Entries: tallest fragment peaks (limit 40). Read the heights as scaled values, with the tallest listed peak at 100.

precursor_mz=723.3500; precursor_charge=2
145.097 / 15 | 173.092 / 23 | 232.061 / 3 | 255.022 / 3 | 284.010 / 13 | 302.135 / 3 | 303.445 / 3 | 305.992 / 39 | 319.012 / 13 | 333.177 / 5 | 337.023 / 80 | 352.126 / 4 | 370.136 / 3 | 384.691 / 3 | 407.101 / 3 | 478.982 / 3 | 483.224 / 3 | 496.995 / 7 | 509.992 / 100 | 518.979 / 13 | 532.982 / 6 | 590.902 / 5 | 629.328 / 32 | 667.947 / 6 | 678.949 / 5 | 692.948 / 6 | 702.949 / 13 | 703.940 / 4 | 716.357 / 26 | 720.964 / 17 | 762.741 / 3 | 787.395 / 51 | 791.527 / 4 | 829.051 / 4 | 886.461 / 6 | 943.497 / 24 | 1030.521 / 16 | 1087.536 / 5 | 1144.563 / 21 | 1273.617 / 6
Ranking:
1. TAEGGSGVASPAQADK, 99%
Chemical formula: C58H96N18O25 | Calculated monoisotopic mass: 1444.6794 Da | Intensity explained: 39% | Bonds covered: 10 of 15 | Measured neutral mass: 1444.685 Da | Residues whose order the peaks leave open: T1-A2, P11-Q13, A14-K16
Peaks accounted for: 145.097 [a2]; 173.092 [b2]; 302.135 [b3]; 333.177 [y3]; 483.224 [PAQAD internal]; 629.328 [y6]; 716.357 [y7]; 787.395 [y8]; 886.461 [y9]; 943.497 [y10]; 1030.521 [y11]; 1087.536 [y12]; 1144.563 [y13]; 1273.617 [y14]

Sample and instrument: The sample was taken from Homo sapiens. The technique used to fragment the peptides was HCD.